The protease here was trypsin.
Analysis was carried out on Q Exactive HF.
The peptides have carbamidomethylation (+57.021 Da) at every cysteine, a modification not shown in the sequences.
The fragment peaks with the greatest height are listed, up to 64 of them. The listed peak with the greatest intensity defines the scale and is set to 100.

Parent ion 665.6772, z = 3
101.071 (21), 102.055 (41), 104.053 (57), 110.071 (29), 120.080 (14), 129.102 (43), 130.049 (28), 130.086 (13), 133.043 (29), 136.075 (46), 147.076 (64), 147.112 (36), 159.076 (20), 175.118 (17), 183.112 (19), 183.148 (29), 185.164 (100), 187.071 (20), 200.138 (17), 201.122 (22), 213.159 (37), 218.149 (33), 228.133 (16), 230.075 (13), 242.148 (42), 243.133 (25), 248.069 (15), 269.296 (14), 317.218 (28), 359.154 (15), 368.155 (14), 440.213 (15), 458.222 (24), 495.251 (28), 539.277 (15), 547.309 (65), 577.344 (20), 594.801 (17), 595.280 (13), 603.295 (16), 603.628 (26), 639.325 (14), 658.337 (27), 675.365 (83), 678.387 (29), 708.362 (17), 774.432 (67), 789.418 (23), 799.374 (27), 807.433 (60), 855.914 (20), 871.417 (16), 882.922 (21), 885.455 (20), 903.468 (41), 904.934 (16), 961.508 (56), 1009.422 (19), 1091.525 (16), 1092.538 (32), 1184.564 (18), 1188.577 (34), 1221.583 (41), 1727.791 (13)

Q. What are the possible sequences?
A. VINIHTEPGMEVQTEVAK
Match confidence: 99%
Runners-up: nothing close

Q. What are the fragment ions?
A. 101.071 (imm. Q), 102.055 (imm. E), 104.053 (imm. M), 110.071 (imm. H), 129.102 (y1-H2O+), 130.086 (y1-NH3+), 147.112 (y1+), 185.164 (a2+), 200.138 (y2-H2O+), 201.122 (y2-NH3+), 213.159 (b2+), 218.149 (y2+), 228.133 (IN internal), 317.218 (y3+), 359.154 (QTE internal), 368.155 (HTE internal), 458.222 (EVQT internal), 547.309 (y5+), 577.344 (b5+), 594.801 (y11++), 658.337 (y6-NH3+), 675.365 (y6+), 678.387 (b6+), 774.432 (y7+), 789.418 (b7-H2O+), 807.433 (b7+), 882.922 (y16-H2O++), 885.455 (y8-H2O+), 903.468 (y8+), 961.508 (b9+), 1091.525 (y10+), 1092.538 (b10+), 1188.577 (y11+), 1221.583 (b11+)

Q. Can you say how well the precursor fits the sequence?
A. Calc. m/z 665.6787, error -2.3 ppm.

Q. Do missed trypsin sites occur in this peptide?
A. No site was missed.

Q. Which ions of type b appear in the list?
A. b2, b5, b6, b7, b9, b10 and b11.